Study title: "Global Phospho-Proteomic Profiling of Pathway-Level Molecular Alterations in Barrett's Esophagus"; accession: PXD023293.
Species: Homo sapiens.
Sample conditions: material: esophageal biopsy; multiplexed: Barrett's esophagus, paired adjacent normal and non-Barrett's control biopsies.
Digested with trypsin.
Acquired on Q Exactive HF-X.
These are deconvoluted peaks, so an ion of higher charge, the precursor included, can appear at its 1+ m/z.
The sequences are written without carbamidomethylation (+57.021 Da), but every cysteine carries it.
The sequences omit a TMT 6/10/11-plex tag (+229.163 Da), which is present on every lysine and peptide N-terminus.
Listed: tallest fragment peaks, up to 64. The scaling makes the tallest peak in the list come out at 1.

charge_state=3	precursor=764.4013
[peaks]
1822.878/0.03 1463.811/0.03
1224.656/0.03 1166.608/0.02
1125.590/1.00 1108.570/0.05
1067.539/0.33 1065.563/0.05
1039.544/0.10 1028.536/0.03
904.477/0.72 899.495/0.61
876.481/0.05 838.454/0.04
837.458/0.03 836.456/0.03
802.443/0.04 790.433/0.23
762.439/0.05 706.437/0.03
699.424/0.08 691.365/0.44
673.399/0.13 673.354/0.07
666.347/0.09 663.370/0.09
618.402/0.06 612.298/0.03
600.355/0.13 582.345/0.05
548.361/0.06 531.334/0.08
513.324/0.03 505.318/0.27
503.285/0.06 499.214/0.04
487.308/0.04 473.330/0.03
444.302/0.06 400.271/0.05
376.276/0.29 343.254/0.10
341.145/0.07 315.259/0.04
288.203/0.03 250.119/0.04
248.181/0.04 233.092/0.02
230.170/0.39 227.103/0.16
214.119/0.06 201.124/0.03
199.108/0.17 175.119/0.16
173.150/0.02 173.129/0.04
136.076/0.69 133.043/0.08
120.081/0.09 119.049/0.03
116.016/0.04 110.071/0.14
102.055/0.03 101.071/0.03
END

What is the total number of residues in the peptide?
18 amino acid residues.

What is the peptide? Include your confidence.
LTSCVNYVPEPENSALLR
Confidence in the match: high, 99%

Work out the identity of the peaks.
102.06 imm. E, 133.04 imm. C(cam), 136.08 imm. Y, 175.12 y1, 199.11 internal PE-CO, 214.12 internal VN, 227.10 internal PE, 230.17 cleaved tag, 288.20 y2, 315.26 a1, 341.15 internal PEN, 343.25 b1, 444.30 b2, 499.21 internal PENSA, 513.32 b3-H2O, 531.33 b3, 612.30 internal PENSAL, 663.37 a4, 673.35 b4-H2O, 673.40 y6, 691.37 b4, 762.44 a5, 790.43 b5, 802.44 y7, 876.48 a6, 899.50 y8, 904.48 b6, 1028.54 y9, 1039.54 a7, 1067.54 b7, 1108.57 y10-NH3, 1125.59 y10, 1166.61 b8, 1224.66 y11

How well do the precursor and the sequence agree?
By calculation the m/z is 764.4016, which means an error of -0.4 ppm.